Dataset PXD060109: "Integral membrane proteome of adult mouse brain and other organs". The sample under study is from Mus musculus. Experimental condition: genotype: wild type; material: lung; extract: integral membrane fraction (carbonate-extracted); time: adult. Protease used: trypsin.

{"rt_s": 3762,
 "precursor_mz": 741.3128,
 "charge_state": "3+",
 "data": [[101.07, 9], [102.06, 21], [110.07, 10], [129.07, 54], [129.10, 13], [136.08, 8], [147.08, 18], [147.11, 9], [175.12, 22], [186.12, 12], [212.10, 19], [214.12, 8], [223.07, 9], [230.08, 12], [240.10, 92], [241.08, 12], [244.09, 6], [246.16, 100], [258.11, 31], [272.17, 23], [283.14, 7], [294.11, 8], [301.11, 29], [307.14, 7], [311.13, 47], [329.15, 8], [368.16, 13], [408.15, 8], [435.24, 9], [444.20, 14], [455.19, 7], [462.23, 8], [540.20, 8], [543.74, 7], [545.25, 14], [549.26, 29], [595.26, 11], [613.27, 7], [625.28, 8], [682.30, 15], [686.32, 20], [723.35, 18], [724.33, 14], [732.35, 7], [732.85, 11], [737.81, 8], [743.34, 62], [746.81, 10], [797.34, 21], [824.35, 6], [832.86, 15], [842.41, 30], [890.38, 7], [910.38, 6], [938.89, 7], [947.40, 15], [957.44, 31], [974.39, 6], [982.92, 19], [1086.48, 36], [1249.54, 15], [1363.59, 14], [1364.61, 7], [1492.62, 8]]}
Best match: not identified